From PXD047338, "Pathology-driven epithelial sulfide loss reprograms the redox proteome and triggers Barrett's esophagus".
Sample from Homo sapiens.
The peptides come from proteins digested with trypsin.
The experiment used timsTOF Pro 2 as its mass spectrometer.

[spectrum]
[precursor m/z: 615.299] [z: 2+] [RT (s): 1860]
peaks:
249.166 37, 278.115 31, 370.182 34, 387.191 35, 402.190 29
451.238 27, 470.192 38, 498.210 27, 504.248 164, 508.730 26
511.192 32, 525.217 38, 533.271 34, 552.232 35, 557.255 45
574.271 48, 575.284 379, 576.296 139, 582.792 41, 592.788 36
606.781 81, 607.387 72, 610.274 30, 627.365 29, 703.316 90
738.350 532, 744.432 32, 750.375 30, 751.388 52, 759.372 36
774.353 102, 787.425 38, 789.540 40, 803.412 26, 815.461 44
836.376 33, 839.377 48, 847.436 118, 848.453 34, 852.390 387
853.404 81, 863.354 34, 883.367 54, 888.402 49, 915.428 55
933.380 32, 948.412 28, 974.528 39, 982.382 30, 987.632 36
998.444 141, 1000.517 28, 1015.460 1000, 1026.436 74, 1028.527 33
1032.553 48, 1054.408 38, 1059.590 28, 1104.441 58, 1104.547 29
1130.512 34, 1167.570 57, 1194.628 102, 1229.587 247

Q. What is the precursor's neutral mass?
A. 1228.583 Da, calculated as (m/z − 1.00728) × 2.

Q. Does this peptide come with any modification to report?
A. None.

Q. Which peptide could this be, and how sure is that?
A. TLYNYASNQR (prob. 0.99)

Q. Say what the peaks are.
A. 504.248 = y4, 575.284 = y5, 606.781 = prec-NH3++, 738.350 = y6, 852.390 = y7, 998.444 = y8-NH3, 1015.460 = y8, 1229.587 = prec

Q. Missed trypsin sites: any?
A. Missed cleavages: none.